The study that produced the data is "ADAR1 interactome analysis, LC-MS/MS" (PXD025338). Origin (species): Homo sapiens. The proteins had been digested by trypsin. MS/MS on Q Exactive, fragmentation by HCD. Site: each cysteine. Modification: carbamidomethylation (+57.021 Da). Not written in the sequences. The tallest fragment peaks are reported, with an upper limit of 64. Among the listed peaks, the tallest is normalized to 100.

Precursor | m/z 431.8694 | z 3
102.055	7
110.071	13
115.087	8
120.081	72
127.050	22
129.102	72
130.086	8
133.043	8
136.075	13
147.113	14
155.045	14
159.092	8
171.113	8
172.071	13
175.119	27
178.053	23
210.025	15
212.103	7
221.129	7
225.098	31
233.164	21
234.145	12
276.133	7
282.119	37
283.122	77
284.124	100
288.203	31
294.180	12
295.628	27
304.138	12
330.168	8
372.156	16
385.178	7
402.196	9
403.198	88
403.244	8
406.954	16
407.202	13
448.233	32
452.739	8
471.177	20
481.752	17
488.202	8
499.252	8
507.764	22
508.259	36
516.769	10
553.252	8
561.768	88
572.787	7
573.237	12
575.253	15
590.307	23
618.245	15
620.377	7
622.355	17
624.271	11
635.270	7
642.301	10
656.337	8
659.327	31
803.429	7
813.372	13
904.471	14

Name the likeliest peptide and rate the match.
1. GNCRFPNCLR [confident]

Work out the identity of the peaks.
immonium F (120.081), immonium C(cam) (133.043), b(2)-NH3+ (155.045), b(2)+ (172.071), y(1)+ (175.119), y(2)+ (288.203), y(5)++ (330.168), y(3)+ (448.233), b(4)-NH3+ (471.177), y(7)++ (481.752), b(4)+ (488.202), y(8)-NH3++ (553.252), y(8)++ (561.768), b(5)-NH3+ (618.245), b(5)+ (635.270), y(5)-NH3+ (642.301), y(5)+ (659.327)